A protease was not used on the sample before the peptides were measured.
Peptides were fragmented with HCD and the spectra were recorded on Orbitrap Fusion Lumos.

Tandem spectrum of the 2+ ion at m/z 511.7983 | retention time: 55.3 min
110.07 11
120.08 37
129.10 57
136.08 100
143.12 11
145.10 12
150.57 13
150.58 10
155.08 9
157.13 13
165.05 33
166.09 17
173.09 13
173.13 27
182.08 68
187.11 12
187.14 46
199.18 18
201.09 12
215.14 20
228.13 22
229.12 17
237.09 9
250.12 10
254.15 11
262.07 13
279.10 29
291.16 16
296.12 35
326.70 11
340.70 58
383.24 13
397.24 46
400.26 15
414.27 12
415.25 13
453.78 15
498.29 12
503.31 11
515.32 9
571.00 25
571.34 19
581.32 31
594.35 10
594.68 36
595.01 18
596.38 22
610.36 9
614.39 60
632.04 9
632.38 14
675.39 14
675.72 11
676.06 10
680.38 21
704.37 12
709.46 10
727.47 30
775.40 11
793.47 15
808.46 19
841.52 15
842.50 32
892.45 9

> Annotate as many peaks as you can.
136.08 [imm. Y], 182.08 [y1], 614.39 [b6], 187.14 [a2], 296.12 [y2], 727.47 [b7], 279.10 [y2-17], 596.38 [b6-18], 215.14 [b2], 808.46 [y7], 400.26 [KATV internal], 841.52 [b8], 414.27 [b4], 498.29 [b5-17], 709.46 [b7-18], 515.32 [b5]

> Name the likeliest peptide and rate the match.
TLKATVLNY
Conf.: secure, 99%